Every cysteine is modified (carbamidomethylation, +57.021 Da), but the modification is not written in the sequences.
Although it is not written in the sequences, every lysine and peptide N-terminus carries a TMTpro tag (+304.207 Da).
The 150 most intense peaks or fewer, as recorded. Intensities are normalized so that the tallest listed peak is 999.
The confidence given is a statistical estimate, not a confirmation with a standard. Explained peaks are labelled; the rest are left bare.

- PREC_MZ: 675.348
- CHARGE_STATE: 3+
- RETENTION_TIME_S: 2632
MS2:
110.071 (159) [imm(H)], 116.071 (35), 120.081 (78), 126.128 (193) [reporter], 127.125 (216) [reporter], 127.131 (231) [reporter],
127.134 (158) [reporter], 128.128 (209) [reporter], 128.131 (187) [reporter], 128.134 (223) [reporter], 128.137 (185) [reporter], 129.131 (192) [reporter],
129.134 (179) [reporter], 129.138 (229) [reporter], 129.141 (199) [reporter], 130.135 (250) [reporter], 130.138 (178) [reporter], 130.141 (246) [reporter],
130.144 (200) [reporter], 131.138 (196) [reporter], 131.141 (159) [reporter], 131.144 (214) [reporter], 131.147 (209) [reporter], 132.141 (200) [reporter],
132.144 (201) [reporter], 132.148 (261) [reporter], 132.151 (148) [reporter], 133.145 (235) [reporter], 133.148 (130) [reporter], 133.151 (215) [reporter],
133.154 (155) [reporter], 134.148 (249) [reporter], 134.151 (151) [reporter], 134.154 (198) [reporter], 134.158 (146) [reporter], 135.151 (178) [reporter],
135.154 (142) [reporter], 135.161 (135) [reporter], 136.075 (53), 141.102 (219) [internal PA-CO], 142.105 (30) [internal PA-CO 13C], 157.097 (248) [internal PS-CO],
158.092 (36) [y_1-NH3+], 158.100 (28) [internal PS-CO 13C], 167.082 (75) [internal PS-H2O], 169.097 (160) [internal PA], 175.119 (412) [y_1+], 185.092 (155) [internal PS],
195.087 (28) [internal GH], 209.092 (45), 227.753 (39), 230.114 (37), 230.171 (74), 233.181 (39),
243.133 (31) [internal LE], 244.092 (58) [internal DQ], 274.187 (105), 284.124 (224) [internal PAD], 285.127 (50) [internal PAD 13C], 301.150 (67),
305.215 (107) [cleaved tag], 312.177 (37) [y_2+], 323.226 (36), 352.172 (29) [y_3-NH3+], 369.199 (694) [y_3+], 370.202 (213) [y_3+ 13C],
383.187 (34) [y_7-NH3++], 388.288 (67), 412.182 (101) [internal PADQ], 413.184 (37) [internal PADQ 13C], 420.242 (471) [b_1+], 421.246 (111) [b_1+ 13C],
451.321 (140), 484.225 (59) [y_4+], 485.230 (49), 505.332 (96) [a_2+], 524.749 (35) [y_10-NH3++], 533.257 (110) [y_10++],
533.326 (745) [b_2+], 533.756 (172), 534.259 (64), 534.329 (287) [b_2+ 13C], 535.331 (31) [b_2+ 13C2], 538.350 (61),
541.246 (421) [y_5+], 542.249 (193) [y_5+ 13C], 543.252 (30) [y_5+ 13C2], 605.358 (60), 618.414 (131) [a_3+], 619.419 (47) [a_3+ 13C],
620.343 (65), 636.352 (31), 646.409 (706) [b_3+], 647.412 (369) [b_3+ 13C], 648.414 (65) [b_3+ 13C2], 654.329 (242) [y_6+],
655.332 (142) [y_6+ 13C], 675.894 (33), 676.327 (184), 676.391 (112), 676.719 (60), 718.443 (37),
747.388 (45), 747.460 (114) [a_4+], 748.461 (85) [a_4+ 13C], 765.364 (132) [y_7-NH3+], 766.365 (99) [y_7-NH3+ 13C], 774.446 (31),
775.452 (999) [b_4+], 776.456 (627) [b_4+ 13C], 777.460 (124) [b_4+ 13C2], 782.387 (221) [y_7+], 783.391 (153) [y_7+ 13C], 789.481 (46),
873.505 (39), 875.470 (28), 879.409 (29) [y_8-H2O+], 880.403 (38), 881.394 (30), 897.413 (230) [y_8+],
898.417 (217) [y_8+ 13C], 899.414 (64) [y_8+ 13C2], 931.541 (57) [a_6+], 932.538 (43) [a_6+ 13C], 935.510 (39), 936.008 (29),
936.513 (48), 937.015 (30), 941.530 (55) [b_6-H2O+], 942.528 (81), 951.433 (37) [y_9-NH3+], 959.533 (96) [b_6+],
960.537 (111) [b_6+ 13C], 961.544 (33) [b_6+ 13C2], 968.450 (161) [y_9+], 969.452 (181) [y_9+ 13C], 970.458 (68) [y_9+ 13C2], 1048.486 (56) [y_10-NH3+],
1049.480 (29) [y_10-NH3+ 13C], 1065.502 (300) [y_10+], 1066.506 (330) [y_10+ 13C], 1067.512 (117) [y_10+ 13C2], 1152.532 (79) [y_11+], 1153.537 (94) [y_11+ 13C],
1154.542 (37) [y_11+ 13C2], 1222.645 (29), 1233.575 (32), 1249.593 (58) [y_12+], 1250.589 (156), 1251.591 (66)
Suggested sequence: DLLEPSPADQLGN(deam)GHR
Certainty: 0.99
Mods: deamidation on N13; Molecular formula: C80[13C]7H139N23[15N]2O30; Calculated monoisotopic mass: 2023.0295 Da; Matched intensity: 88%; Bond coverage: 15 of 15; Protein match: Ankyrin repeat and LEM domain-containing protein 2 (ANKLE2, Q86XL3); Residues: 773-788; Organism: Homo sapiens; Precursor neutral mass: 2023.022 Da; Stretches of unproven order: none

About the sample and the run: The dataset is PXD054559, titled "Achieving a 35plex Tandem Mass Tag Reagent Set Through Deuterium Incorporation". This sample is of Homo sapiens origin. The sample: material: cells. The proteins underwent trypsin digestion. Peptides were fragmented with HCD.